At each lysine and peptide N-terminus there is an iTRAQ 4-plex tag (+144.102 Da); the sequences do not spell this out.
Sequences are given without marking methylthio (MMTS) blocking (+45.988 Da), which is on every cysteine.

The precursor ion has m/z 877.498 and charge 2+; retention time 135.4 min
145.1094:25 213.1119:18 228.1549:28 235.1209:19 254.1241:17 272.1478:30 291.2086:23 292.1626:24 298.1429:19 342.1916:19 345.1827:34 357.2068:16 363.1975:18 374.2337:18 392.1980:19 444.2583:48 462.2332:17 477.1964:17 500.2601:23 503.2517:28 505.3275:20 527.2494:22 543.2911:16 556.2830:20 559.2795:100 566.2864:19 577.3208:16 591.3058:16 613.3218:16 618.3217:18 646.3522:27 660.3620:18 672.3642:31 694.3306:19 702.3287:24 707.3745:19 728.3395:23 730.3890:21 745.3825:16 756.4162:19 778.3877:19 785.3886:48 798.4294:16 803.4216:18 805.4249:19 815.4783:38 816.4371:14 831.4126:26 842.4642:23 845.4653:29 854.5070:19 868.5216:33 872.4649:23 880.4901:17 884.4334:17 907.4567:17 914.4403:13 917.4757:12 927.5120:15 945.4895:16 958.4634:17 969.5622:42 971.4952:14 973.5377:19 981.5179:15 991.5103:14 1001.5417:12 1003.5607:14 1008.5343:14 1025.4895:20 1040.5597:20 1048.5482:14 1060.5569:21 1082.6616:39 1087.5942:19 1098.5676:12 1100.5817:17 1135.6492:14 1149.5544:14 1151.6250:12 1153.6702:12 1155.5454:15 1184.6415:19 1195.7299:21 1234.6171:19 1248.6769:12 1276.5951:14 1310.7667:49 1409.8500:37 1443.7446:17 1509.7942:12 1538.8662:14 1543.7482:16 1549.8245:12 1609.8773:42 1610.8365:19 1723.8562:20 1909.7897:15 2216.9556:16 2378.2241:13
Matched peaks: 145.1094: intact tag, 345.1827: b2, 444.2583: b3, 559.2795: b4, 672.3642: b5, 868.5216: y8, 969.5622: y9, 1082.6616: y10, 1153.6702: b10-H2O, 1195.7299: y11, 1310.7667: y12, 1409.8500: y13, 1538.8662: y14
Hits:
#1 AEVDILTLTATPIPR (99%)
Modifications: only the fixed ones | Formula: C76[13C]3H136N19[15N]O24 | Theoretical neutral mass: 1753.0107 Da | Matched intensity: 23% | Bond coverage: 7 of 14 | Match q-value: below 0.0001 | Protein's organism: Acidithiobacillus ferrooxidans | Observed mass: 1752.981 Da

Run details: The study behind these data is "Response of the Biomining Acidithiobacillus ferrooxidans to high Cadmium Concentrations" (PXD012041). The sample was obtained from Acidithiobacillus ferrooxidans ATCC 53993. The sample: strain: ATCC 53993; material: cells; itraq mix: control (114), adapted to 100 mM CdSO4 (115), 60 min shock in 75 mM CdSO4 (116). The proteins were cleaved with trypsin. Measurements were performed with TripleTOF 5600 as the instrument.